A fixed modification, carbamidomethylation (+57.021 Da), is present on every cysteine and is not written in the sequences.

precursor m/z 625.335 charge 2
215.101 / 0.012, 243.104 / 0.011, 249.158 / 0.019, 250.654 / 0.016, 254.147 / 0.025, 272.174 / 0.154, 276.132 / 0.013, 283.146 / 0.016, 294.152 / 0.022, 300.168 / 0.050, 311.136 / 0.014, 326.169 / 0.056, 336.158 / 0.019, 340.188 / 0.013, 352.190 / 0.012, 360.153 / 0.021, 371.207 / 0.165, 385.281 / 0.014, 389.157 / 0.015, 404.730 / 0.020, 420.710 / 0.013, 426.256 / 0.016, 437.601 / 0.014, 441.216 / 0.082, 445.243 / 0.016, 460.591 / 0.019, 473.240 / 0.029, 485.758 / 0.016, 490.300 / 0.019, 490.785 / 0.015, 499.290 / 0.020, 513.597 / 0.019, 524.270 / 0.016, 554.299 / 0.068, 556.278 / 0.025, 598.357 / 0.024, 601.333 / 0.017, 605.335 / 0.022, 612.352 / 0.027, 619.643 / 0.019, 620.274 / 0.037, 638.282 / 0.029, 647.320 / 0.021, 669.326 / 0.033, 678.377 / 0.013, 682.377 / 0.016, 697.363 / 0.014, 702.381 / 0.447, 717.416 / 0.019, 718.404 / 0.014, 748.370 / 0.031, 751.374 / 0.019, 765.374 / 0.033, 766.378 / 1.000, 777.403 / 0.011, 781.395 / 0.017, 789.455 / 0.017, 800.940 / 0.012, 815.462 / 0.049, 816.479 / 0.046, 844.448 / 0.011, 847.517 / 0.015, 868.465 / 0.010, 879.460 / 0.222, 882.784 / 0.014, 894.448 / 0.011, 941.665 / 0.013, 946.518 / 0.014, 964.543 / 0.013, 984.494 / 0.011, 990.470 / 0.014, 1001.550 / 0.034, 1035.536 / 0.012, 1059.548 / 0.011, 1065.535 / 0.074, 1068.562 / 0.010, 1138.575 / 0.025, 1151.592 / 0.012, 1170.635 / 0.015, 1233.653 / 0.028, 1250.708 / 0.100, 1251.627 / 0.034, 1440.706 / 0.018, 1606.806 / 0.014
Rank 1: ALWIPDLFM[Oxidation]K - 0.99
Matched intensity: 67%
Neutral mass: 1248.655 Da
Assignments: 272.174: internal-LW-28; 294.152: y2; 300.168: internal-LW; 326.169: internal-IPD; 371.207: b3; 441.216: y3; 473.240: internal-PDLF; 490.300: y4-64; 524.270: y8-18^2; 554.299: y4; 620.274: internal-PDLFM[Oxidation]; 669.326: y5; 702.381: y6-64; 748.370: y6-18; 766.378: y6; 815.462: y7-64; 879.460: y7; 1065.535: y8

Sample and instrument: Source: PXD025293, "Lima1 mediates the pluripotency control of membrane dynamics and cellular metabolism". Taxonomy: Mus musculus. Sample conditions: treatment: proximity-dependent biotinylation of Lima1 interactors; extract: anti-biotin antibody enrichment of biotinylated peptides. For digestion, trypsin was used. Instrument for these spectra: timsTOF Pro. Charge deconvolution was applied to those fragments whose charge was readable.